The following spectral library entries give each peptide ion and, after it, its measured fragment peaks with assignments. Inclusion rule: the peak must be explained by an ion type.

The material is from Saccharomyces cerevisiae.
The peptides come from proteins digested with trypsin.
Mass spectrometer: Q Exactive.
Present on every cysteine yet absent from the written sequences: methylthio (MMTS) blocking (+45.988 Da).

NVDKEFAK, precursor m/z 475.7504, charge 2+
72.081 : 41 = immonium V
84.081 : 71 = immonium K-NH3
87.055 : 20 = a_1
88.039 : 18 = immonium D
120.081 : 14 = immonium F
129.102 : 100 = y_1-H2O
130.086 : 36 = y_1-NH3
147.112 : 62 = y_1
186.123 : 71 = a_2
214.118 : 17 = b_2
494.257 : 6 = y_4
622.353 : 12 = y_5
737.381 : 52 = y_6
Chance of being right: 99%

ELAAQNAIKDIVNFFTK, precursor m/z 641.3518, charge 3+
147.112 : 9 = y_1
200.103 : 7 = int. AQ
215.139 : 100 = a_2
243.110 : 11 = int. QN
243.134 : 13 = b_2
248.160 : 34 = y_2
296.161 : 31 = b_3-H2O
367.198 : 10 = b_4-H2O
385.182 : 9 = int. AAQN
395.228 : 32 = y_3
656.337 : 38 = y_5
680.337 : 10 = b_7-H2O
755.409 : 33 = y_6
840.461 : 32 = y_15++
868.483 : 10 = y_7
869.480 : 11 = y_7 isotope
983.515 : 38 = y_8
1036.527 : 9 = b_10-H2O
1111.606 : 15 = y_9
1224.714 : 11 = y_10
Chance of being right: 99%